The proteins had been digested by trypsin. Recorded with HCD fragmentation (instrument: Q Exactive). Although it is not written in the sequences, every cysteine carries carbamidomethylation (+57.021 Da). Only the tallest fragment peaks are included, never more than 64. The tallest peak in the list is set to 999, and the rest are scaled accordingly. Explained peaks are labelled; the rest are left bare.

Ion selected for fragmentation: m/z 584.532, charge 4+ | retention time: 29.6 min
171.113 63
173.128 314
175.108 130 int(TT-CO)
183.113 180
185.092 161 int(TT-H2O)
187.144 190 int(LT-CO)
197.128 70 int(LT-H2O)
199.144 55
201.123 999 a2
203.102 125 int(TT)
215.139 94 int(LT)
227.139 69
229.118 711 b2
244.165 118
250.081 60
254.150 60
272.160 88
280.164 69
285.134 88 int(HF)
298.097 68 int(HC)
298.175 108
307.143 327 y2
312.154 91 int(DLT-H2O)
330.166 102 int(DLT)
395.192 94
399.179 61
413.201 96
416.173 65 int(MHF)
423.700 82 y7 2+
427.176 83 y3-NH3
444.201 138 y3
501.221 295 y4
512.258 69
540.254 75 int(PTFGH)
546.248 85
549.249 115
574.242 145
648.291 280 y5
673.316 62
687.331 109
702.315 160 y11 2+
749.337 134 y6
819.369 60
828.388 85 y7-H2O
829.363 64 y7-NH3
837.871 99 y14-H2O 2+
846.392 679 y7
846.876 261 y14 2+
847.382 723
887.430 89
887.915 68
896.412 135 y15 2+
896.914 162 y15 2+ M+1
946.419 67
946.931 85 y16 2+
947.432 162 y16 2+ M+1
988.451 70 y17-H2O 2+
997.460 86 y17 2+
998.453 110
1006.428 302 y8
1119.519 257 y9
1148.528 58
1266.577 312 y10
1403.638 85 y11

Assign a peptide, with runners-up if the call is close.
- IDLTTVGTMHFLCPTFGHCK (99%)

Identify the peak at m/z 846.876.
m/z 846.876: y14 2+, the last 14 residues (GTMHFLCPTFGHCK), charge 2+.

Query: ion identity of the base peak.
m/z 201.123 = a2; the first 2 residues (ID), charge 1+, minus CO.